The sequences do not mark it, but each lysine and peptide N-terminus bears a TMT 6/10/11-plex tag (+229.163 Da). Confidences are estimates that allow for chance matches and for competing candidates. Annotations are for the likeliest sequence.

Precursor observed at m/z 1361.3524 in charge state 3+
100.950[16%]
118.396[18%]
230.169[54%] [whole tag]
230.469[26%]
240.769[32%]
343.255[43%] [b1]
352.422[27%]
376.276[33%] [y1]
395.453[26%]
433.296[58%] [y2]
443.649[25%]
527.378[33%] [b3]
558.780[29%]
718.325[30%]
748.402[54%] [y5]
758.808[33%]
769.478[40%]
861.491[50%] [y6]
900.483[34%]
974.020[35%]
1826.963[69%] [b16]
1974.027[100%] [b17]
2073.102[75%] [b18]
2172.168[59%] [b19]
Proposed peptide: LIAASSRPNQASSEGQFVVLSSSQSEESDLGEEGK
Conf.: 0.90
Other candidates: none
Theoretical neutral mass: 4081.0493 Da
Backbone bonds with an ion: 10 of 34
Taxon: Canis lupus
Measured neutral mass: 4081.035 Da

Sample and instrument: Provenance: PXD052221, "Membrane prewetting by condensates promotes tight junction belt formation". The sample originates from Canis lupus familiaris. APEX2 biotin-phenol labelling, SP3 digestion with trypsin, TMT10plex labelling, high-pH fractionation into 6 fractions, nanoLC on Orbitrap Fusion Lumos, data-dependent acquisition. Experimental condition: strain: MDCK-II. Proteolysis: trypsin. Measurements were performed with Orbitrap Fusion Lumos as the instrument.